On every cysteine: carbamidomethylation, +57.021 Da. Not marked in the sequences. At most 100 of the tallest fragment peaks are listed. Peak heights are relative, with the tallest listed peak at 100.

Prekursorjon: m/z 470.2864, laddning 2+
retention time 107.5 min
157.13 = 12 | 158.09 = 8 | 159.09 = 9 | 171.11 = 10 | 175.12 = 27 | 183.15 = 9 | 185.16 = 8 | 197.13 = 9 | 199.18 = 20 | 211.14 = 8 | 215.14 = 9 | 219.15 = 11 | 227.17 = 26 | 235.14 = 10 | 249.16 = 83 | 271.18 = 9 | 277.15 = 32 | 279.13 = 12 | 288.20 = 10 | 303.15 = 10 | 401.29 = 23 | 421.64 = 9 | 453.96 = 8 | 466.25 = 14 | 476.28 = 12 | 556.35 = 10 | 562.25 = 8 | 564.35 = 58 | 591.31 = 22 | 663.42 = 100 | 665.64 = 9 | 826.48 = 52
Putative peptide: IYVYLLR
Estimated confidence: 99%
Monoisotopic mass: 938.5589 Da; Precursor mass error: -0.7 ppm; Explained intensity: 68%; Bonds covered: 6 of 6; Source protein: UDP-3-O-acylglucosamine N-acyltransferase (lpxD, O66817); Position in protein: 310-316; Organism: Aquifex aeolicus; Neutral mass: 938.558 Da; Residues whose order the peaks leave open: none
Assignments:
m/z 663.42: y5
m/z 249.16: a2
m/z 564.35: y4
m/z 826.48: y6
m/z 277.15: b2
m/z 175.12: y1
m/z 227.17: int(LL)
m/z 401.29: y3
m/z 199.18: int(LL-CO)
m/z 288.20: y2
m/z 271.18: y2-NH3
m/z 158.09: y1-NH3

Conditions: Derived from Aquifex aeolicus. Sample conditions: strain: VF5; material: cells; medium: SME mineral medium with thiosulfate under H2/CO2; time: late exponential phase; extract: total protein extract (5% SDS), S-Trap digestion. Protease used: trypsin. The mass spectrometer used was Q Exactive, with HCD as the fragmentation method.